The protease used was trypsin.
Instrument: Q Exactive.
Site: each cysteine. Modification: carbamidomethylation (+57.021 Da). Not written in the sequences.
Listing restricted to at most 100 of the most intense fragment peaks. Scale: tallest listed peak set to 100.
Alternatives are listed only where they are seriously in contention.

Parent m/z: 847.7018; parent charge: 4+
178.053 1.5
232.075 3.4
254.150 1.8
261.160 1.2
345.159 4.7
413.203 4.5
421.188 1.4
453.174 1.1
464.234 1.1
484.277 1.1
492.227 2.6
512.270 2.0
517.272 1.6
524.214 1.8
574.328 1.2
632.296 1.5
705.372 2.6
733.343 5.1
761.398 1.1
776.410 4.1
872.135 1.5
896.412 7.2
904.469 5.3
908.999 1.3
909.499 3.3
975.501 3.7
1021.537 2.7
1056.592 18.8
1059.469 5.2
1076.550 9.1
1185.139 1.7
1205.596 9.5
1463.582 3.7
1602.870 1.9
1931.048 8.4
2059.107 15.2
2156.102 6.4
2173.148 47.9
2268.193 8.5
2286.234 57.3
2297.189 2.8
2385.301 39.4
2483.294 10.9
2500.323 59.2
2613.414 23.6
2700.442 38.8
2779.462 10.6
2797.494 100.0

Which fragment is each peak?
574.328,y5
705.372,y6 +M
776.410,y7 +A
904.469,y8 +Q
975.501,y9 +A
1076.550,y10 +T
1205.596,y11 +E
1602.870,y14 +RIK
908.999,y16^2 +TL
1931.048,y17 +N
2059.107,y18 +Q
2173.148,y19 +N
2286.234,y20 +L
2385.301,y21 +V
2500.323,y22 +D
2613.414,y23 +I
2700.442,y24 +S
2797.494,y25 +P
232.075,b2 +AC
345.159,b3 +L
492.227,b4 +F
1021.537,y18-NH3^2
2483.294,y22-NH3
2779.462,y25-H2O
464.234,a4
261.160,int(LF)
413.203,int(PSID)
421.188,int(CLF)
512.270,int(PSIDV)

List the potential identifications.
ACLFVPSIDVLNQNTLRIKETAQAMAQLSR [99%]
Likely co-fragmented peptide: EYNELLMAISDSDYYTDDINR, charge 3, m/z 847.37; its peaks: y4 517.272, y5 632.296, y6 733.343, y7 896.412, y8 1059.469, y12 1463.582